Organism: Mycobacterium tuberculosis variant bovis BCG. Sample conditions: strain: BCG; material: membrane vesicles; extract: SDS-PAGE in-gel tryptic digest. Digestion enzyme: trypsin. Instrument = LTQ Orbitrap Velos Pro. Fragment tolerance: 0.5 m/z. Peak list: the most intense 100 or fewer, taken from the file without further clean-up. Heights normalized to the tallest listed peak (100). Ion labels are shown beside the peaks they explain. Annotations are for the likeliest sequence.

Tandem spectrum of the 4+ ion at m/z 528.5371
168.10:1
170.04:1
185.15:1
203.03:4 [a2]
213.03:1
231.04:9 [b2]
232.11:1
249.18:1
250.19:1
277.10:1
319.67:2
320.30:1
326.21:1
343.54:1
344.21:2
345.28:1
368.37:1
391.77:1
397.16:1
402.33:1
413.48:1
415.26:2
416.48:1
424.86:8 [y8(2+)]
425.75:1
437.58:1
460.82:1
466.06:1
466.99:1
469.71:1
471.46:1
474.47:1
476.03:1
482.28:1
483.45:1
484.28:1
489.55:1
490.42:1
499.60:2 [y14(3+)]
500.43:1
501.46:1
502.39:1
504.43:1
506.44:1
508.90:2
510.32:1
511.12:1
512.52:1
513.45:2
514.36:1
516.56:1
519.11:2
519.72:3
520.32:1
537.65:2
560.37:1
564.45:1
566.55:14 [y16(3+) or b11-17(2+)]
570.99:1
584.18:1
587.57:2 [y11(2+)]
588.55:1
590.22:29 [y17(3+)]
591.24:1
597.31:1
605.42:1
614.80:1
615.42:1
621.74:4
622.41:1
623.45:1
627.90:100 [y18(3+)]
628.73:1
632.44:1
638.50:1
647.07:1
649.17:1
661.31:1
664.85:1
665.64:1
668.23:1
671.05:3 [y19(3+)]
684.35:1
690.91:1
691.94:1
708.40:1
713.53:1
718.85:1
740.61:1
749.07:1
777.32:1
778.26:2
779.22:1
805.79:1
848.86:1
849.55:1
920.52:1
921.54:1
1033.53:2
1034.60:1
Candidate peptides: {"TELASLADHPIDLPHVIGGR": 0.99}
Calculated mass: 2110.1171 Da | Precursor error: +1.0 ppm | Cleavages seen: 6 of 19 | Protein match: L-glutamate gamma-semialdehyde dehydrogenase (rocA1, A0A2I7W5T5) | Precursor neutral mass: 2110.119 Da